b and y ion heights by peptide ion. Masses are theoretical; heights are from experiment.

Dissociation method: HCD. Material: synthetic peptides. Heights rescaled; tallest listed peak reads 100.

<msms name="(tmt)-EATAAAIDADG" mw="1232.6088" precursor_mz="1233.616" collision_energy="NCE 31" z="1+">
<peakList>
  <ion mz="359.213" intensity="24" label="b1"/>
  <ion mz="430.250" intensity="29" label="b2"/>
  <ion mz="531.298" intensity="39" label="b3"/>
  <ion mz="602.335" intensity="55" label="b4"/>
  <ion mz="673.372" intensity="85" label="b5"/>
  <ion mz="744.409" intensity="100" label="b6"/>
  <ion mz="857.493" intensity="42" label="b7"/>
  <ion mz="972.520" intensity="65" label="b8"/>
  <ion mz="1043.557" intensity="12" label="b9"/>
  <ion mz="1158.584" intensity="25" label="b10"/>
</peakList>
</msms>

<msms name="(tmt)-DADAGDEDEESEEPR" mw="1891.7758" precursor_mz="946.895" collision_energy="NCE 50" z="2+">
<peakList>
  <ion mz="175.119" intensity="82" label="y1"/>
  <ion mz="272.172" intensity="100" label="y2"/>
  <ion mz="345.197" intensity="64" label="b1"/>
  <ion mz="401.214" intensity="4" label="y3"/>
  <ion mz="416.234" intensity="15" label="b2"/>
  <ion mz="530.257" intensity="5" label="y4"/>
  <ion mz="531.261" intensity="79" label="b3"/>
  <ion mz="602.298" intensity="14" label="b4"/>
  <ion mz="617.289" intensity="6" label="y5"/>
  <ion mz="659.320" intensity="13" label="b5"/>
  <ion mz="746.332" intensity="2" label="y6"/>
  <ion mz="774.347" intensity="29" label="b6"/>
  <ion mz="875.374" intensity="6" label="y7"/>
  <ion mz="903.389" intensity="4" label="b7"/>
  <ion mz="1018.416" intensity="12" label="b8"/>
  <ion mz="1119.444" intensity="2" label="y9"/>
  <ion mz="1147.459" intensity="1" label="b9"/>
</peakList>
</msms>

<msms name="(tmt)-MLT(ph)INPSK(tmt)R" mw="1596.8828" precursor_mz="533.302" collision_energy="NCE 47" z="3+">
<peakList>
  <ion mz="175.119" intensity="71" label="y1"/>
  <ion mz="266.692" intensity="5" label="y2++"/>
  <ion mz="310.208" intensity="5" label="y3++"/>
  <ion mz="358.734" intensity="42" label="y4++"/>
  <ion mz="361.211" intensity="100" label="b1"/>
  <ion mz="415.756" intensity="12" label="y5++"/>
  <ion mz="472.298" intensity="7" label="y6++"/>
  <ion mz="474.295" intensity="51" label="b2"/>
  <ion mz="716.462" intensity="20" label="y4"/>
  <ion mz="830.505" intensity="14" label="y5"/>
</peakList>
</msms>

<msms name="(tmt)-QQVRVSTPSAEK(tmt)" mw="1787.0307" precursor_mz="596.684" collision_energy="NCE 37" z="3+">
<peakList>
  <ion mz="358.229" intensity="23" label="b1"/>
  <ion mz="371.232" intensity="45" label="b4++"/>
  <ion mz="376.276" intensity="51" label="y1"/>
  <ion mz="380.724" intensity="45" label="y5++"/>
  <ion mz="464.282" intensity="17" label="b6++"/>
  <ion mz="486.287" intensity="26" label="b2"/>
  <ion mz="505.318" intensity="32" label="y2"/>
  <ion mz="514.806" intensity="19" label="b7++"/>
  <ion mz="576.355" intensity="34" label="y3"/>
  <ion mz="585.356" intensity="15" label="b3"/>
  <ion mz="606.849" intensity="21" label="b9++"/>
  <ion mz="642.367" intensity="11" label="b10++"/>
  <ion mz="663.387" intensity="40" label="y4"/>
  <ion mz="706.888" intensity="38" label="b11++"/>
  <ion mz="760.440" intensity="100" label="y5"/>
  <ion mz="861.488" intensity="15" label="y6"/>
  <ion mz="948.520" intensity="17" label="y7"/>
  <ion mz="1028.605" intensity="8" label="b7"/>
  <ion mz="1047.588" intensity="15" label="y8"/>
  <ion mz="1212.690" intensity="6" label="b9"/>
</peakList>
</msms>

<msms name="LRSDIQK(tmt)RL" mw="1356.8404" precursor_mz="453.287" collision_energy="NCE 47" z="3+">
<peakList>
  <ion mz="132.102" intensity="3" label="y1"/>
  <ion mz="236.629" intensity="4" label="b4++"/>
  <ion mz="270.192" intensity="12" label="b2"/>
  <ion mz="288.203" intensity="5" label="y2"/>
  <ion mz="357.224" intensity="7" label="b3"/>
  <ion mz="387.263" intensity="20" label="y4++"/>
  <ion mz="443.805" intensity="8" label="y5++"/>
  <ion mz="472.251" intensity="100" label="b4"/>
  <ion mz="544.835" intensity="6" label="y7++"/>
  <ion mz="585.336" intensity="12" label="b5"/>
  <ion mz="713.394" intensity="11" label="b6"/>
</peakList>
</msms>

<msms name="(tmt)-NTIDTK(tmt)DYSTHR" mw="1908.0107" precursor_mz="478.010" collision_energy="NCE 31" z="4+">
<peakList>
  <ion mz="156.593" intensity="2" label="y2++"/>
  <ion mz="175.119" intensity="14" label="y1"/>
  <ion mz="207.116" intensity="2" label="y3++"/>
  <ion mz="250.632" intensity="2" label="y4++"/>
  <ion mz="312.178" intensity="5" label="y2"/>
  <ion mz="332.164" intensity="3" label="y5++"/>
  <ion mz="344.213" intensity="16" label="b1"/>
  <ion mz="389.678" intensity="2" label="y6++"/>
  <ion mz="413.226" intensity="13" label="y3"/>
  <ion mz="445.261" intensity="100" label="b2"/>
  <ion mz="500.258" intensity="37" label="y4"/>
  <ion mz="558.345" intensity="10" label="b3"/>
  <ion mz="566.342" intensity="9" label="b6++"/>
  <ion mz="568.307" intensity="13" label="y7++"/>
  <ion mz="618.830" intensity="27" label="y8++"/>
  <ion mz="623.856" intensity="45" label="b7++"/>
  <ion mz="663.321" intensity="20" label="y5"/>
  <ion mz="673.372" intensity="17" label="b4"/>
  <ion mz="676.344" intensity="74" label="y9++"/>
  <ion mz="705.387" intensity="4" label="b8++"/>
  <ion mz="732.886" intensity="1" label="y10++"/>
  <ion mz="748.904" intensity="2" label="b9++"/>
  <ion mz="778.348" intensity="15" label="y6"/>
</peakList>
</msms>